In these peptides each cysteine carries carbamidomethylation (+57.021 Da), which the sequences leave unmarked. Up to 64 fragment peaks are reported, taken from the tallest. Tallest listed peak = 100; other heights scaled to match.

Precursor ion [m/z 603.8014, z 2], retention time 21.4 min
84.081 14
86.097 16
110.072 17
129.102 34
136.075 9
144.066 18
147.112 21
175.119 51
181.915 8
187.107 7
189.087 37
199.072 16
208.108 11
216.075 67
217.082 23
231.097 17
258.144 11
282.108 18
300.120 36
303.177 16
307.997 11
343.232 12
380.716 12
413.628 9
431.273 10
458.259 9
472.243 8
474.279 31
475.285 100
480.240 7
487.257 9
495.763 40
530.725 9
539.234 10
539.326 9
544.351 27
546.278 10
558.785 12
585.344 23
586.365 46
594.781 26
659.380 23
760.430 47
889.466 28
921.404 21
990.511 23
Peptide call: DTTETDLKQR (99%)
PTMs: none; Monoisotopic mass: 1205.5888 Da; Precursor error: -0.5 ppm; Bonds covered: 9 of 9; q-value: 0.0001; Protein: von Willebrand factor A domain-containing protein 8 (Vwa8, Q8CC88); Species: Mus musculus; Measured neutral mass: 1205.588 Da
Explained peaks: 175.119: y1 | 303.177: y2 | 431.273: y3 | 544.351: y4 | 659.380: y5 | 760.430: y6 | 380.716: y6(2+) | 889.466: y7 | 990.511: y8 | 495.763: y8(2+) | 546.278: y9(2+) | 217.082: b2 | 487.257: y8-NH3(2+) | 199.072: b2-H2O | 300.120: b3-H2O | 189.087: a2 | 231.097: int TE | 458.259: int TDLK | 84.081: imm K-NH3 | 86.097: imm L/I

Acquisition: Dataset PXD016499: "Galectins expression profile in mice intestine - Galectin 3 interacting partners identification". The biological source of the sample is Mus musculus. Experimental condition: strain: C57BL/6; material: jejunum enterocytes. Enzymatic digestion was performed using trypsin. Peptide fragmentation: HCD.